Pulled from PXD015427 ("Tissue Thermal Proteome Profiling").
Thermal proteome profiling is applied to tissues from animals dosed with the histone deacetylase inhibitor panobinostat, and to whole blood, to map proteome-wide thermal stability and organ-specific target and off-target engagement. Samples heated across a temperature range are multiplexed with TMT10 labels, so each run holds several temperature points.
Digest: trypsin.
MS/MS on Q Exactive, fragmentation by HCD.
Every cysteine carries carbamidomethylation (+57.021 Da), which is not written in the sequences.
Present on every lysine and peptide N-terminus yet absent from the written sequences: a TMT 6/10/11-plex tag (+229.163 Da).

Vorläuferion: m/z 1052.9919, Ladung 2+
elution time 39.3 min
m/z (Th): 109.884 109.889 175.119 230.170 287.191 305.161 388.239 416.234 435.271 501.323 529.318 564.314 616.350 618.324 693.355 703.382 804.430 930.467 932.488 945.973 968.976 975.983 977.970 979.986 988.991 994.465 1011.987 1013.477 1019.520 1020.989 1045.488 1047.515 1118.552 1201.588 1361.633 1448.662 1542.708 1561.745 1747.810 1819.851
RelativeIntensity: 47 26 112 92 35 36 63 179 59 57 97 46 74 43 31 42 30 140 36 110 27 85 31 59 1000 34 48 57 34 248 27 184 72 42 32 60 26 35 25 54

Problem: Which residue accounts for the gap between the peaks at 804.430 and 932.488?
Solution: The residue mass of glutamine (Q) is 128.059, which matches the gap of 128.058.

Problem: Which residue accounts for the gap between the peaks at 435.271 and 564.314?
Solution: The gap is 129.043, which matches glutamate (E), residue mass 129.043.

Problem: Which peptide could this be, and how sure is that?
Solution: GEISSTQDAM(ox)M(ox)EEIFR [99%]

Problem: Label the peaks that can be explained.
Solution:
175.12  y1+
230.17  whole tag
287.19  b1+
305.16  y2-NH3+
388.24  a2+
416.23  b2+
435.27  y3+
501.32  a3+
529.32  b3+
564.31  y4+
616.35  b4+
693.36  y5+
703.38  b5+
804.43  b6+
932.49  b7+
994.47  y8-CH4SO+
1019.52  a8+
1020.99  parent-CH4SO++
1047.52  b8+
1118.55  b9+
1201.59  b10-CH4SO+

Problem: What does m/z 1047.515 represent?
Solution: At m/z 1047.515 the ion is b8+, which denotes the first 8 residues (GEISSTQD), charge 1+.

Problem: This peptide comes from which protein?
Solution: Bleomycin hydrolase (Blmh, P70645), residues 203 to 218.

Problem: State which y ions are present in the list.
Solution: y1, y3, y4 and y5.